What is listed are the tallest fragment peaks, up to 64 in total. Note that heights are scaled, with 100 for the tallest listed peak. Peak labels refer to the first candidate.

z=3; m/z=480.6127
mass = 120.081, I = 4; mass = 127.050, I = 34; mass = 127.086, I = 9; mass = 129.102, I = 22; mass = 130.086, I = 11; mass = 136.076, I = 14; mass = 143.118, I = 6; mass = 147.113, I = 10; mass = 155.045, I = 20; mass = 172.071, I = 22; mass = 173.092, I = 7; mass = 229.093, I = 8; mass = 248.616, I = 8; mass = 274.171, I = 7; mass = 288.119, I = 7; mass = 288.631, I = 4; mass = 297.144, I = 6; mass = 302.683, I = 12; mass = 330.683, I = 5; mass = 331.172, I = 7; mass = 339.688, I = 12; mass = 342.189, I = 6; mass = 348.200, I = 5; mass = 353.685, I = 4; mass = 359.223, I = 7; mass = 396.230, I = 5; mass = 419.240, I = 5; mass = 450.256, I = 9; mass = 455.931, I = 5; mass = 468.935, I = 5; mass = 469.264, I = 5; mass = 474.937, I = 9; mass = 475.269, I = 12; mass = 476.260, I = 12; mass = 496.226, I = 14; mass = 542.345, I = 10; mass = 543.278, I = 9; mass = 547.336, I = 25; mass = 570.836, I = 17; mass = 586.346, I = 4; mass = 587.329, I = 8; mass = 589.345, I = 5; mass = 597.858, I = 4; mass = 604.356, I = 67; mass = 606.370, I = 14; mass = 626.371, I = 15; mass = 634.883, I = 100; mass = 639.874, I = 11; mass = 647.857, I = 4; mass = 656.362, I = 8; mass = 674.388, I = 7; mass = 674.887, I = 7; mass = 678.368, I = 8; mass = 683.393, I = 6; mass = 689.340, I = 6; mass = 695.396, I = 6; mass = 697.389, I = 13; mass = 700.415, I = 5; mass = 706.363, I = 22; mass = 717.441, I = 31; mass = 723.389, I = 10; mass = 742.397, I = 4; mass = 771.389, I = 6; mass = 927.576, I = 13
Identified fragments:
147.113	y(1)
547.336	y(4)
274.171	y(4)(2+)
604.356	y(5)
302.683	y(5)(2+)
717.441	y(6)
359.223	y(6)(2+)
927.576	y(8)
542.345	y(9)(2+)
606.370	y(10)(2+)
634.883	y(11)(2+)
172.071	b(2)
229.093	b(3)
723.389	b(7)
129.102	y(1)-18
130.086	y(1)-17
587.329	y(5)-17
700.415	y(6)-17
597.858	y(10)-17(2+)
626.371	y(11)-17(2+)
683.393	y(12)-17(2+)
155.045	b(2)-17
496.226	b(5)-17
248.616	b(5)-17(2+)
297.144	b(6)-17(2+)
706.363	b(7)-17
353.685	b(7)-17(2+)
695.396	a(7)
474.937	parent-17(3+)
342.189	internal-GQR
120.081	Imm-F
475.269	parent-17(3+) 13C
Interpretation: GNGQRPLLGPRFK
P(correct): 99%
Close rivals: none
Monoisotopic mass: 1438.8157 Da
Error: +0.4 ppm
Cleavages seen: 8 of 12
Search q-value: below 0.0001
Species: Trichoplusia ni
Neutral mass: 1438.816 Da
Order taken from the database: G1-N2, P6-L7, P10-F12

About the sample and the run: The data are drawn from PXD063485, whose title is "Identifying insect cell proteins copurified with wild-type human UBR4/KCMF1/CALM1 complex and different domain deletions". The sample was taken from Trichoplusia ni. Sample details: strain: High Five cells; material: purified recombinant human UBR4/KCMF1/CALM1 complex with copurified insect proteins; extract: HisTrap affinity and size-exclusion purification. Digestion was done with trypsin. The mass spectrometer used was Orbitrap Exploris 480, with HCD as the fragmentation method.